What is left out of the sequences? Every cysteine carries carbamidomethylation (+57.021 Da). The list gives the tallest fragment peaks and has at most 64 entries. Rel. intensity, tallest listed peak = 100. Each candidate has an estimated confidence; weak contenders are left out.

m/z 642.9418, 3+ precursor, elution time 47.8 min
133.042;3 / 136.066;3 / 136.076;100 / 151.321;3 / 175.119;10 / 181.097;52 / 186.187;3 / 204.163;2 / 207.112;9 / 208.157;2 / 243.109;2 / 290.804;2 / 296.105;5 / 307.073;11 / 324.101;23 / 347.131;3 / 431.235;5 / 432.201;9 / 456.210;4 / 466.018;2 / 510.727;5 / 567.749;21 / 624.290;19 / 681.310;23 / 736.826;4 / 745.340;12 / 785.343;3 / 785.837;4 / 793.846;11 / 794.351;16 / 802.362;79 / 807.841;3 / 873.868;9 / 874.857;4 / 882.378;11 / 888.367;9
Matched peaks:
m/z 175.119: y1 +R
m/z 432.201: y3 +PC
m/z 510.727: y8^2
m/z 567.749: y9^2 +N
m/z 624.290: y10^2 +L
m/z 681.310: y11^2 +N
m/z 745.340: y12^2 +Q
m/z 802.362: y13^2 +N
m/z 882.378: y14^2 +C
m/z 324.101: b2 +YC
m/z 736.826: y12-NH3^2
m/z 793.846: y13-NH3^2
m/z 873.868: y14-NH3^2
m/z 296.105: a2
m/z 243.109: int(NQ)
m/z 133.042: C(cam) immonium
m/z 136.076: Y immonium
m/z 794.351: y13-NH3^2 13C
Possible peptides:
1. YCNQNLNSCANRPCR [0.99]
Chemical formula: C74H119N29O26S3; Mass error: -0.4 ppm; Intensity explained: 74%; Cleavages seen: 9 of 14; Source protein: EGF-like domain-containing protein (TRIADDRAFT_57305, B3RZ28); Protein positions: 504-518; Order taken from the database: S8-R12, P13-C14

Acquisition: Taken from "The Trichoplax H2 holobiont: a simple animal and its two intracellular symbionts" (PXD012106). The sample is from Trichoplax sp. H2. Recorded for this sample: material: whole animals. Cleavage enzyme: trypsin. Recorded with HCD fragmentation (instrument: Q Exactive).